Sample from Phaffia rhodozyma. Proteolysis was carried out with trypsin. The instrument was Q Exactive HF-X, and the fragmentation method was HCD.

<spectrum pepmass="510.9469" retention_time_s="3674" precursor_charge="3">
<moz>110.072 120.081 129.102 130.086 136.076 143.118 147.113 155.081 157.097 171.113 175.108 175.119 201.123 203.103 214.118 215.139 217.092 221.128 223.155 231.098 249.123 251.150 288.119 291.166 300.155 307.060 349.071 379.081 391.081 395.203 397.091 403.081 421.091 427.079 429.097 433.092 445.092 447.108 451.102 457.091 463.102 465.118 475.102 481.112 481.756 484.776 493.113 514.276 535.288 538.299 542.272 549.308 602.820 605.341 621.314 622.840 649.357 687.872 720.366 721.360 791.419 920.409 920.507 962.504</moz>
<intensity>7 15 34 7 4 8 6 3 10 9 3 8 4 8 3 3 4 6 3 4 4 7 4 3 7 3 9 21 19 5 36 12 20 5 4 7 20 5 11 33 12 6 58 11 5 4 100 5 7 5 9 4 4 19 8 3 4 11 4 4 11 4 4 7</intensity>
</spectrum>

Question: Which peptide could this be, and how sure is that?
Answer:
1. GVGLELGGKDPAYVR, probability 99%

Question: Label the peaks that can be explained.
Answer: a2 (129.102), y5 (605.341), y13++ (687.872), b2 (157.097), y1 (175.119), y9 (962.504), y10++ (538.299), y9++ (481.756), y11++ (602.820), immonium Y (136.076), y6 (720.366), b3 (214.118)

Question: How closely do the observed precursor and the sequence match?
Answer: Calculated m/z 510.9473 implies an error of -0.9 ppm.

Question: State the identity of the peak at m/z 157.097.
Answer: Ion b2 is the peak at m/z 157.097: the first 2 residues (GV), charge 1+.

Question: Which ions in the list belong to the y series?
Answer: y1, y5, y6, y9, y10, y11 and y13.